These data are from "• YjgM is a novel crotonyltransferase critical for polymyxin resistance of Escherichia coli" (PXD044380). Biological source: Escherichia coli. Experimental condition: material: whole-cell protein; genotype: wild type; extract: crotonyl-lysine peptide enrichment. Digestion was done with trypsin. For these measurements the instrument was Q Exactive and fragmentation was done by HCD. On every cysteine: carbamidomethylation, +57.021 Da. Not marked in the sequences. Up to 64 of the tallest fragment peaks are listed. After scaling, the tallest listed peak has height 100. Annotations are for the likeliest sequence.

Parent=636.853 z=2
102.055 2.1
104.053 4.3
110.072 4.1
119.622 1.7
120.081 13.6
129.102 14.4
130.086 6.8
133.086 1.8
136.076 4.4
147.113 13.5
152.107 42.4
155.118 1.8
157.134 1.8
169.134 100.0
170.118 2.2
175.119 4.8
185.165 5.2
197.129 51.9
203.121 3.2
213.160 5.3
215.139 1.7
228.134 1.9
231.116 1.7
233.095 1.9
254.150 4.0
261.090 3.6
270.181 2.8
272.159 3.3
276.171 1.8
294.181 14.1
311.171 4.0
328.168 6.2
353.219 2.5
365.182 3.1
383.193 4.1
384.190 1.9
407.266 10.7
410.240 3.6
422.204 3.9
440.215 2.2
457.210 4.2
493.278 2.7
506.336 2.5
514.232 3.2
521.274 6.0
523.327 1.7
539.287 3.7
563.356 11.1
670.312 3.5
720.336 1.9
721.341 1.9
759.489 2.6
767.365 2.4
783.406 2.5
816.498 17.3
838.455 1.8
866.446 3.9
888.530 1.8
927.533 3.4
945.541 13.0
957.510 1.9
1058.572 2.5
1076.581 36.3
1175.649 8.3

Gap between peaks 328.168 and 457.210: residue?
The gap comes to 129.042. The residue that fits is glutamate (E), residue mass 129.043.

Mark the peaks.
- y1 +K, 147.113
- y2 +F, 294.181
- y3 +L, 407.266
- y4 +V, 506.336
- y5 +G, 563.356
- y7 +GK[Crotonyl], 816.498
- y8 +E, 945.541
- y9 +M, 1076.581
- y10 +V, 1175.649
- b2 +PV, 197.129
- b3 +M, 328.168
- b4 +E, 457.210
- b5 +G, 514.232
- b7 2+ +K[Crotonyl]G, 384.190
- b8 +V, 866.446
- y1-H2O, 129.102
- y1-NH3, 130.086
- y2-H2O, 276.171
- y8-H2O, 927.533
- y9-H2O, 1058.572
- a2, 169.134
- a8, 838.455
- int VL-CO, 185.165
- int VM-CO, 203.121
- int VL, 213.160
- int VM, 231.116
- int ME-CO, 233.095
- int GK[Crotonyl], 254.150
- int ME, 261.090
- int GVL, 270.181
- int GK[Crotonyl]G, 311.171
- int K[Crotonyl]GV, 353.219
- int EGK[Crotonyl]-H2O, 365.182
- int EGK[Crotonyl], 383.193
- int GK[Crotonyl]GV, 410.240
- int EGK[Crotonyl]G, 440.215
- E immonium, 102.055
- M immonium, 104.053
- F immonium, 120.081

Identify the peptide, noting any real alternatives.
PVMEGK[Crotonyl]GVLFK (90%)

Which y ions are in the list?
y1, y2, y3, y4, y5, y7, y8, y9 and y10.

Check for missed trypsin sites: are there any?
Missed cleavages: none.